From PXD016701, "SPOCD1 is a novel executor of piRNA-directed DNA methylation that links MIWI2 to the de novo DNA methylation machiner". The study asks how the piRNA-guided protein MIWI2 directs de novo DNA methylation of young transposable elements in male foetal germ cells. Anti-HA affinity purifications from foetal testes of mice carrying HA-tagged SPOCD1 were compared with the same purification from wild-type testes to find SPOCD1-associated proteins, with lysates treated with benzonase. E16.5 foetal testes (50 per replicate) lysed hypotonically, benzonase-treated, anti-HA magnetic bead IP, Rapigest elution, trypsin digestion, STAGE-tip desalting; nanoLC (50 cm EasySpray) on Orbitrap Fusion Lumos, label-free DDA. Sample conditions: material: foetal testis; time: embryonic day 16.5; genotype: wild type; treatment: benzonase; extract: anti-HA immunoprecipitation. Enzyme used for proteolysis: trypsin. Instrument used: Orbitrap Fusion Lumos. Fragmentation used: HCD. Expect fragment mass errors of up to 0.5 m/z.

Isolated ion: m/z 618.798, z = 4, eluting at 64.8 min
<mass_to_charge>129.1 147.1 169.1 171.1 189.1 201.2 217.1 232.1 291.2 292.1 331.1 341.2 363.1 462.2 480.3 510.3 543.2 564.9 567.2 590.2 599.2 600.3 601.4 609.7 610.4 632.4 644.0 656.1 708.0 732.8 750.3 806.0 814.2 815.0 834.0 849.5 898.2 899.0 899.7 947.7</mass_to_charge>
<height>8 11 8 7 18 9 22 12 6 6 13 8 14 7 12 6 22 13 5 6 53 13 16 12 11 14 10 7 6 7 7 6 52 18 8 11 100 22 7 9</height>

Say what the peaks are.
147.1 is y1 +K; 644.0 is y11 2+; 708.0 is y12 2+ +K; 814.2 is y14 2+ +PD; 543.2 is y14 3+; 849.5 is y15 2+ +A; 898.2 is y16 2+ +P; 599.2 is y16 3+; 947.7 is y17 2+ +V; 632.4 is y17 3+; 217.1 is b2 +SE; 129.1 is y1-H2O; 189.1 is a2

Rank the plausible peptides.
SEMC(cam)AVPAPDKPALSEEEVERK [99%]

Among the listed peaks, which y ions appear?
y1, y11, y12, y14, y15, y16 and y17.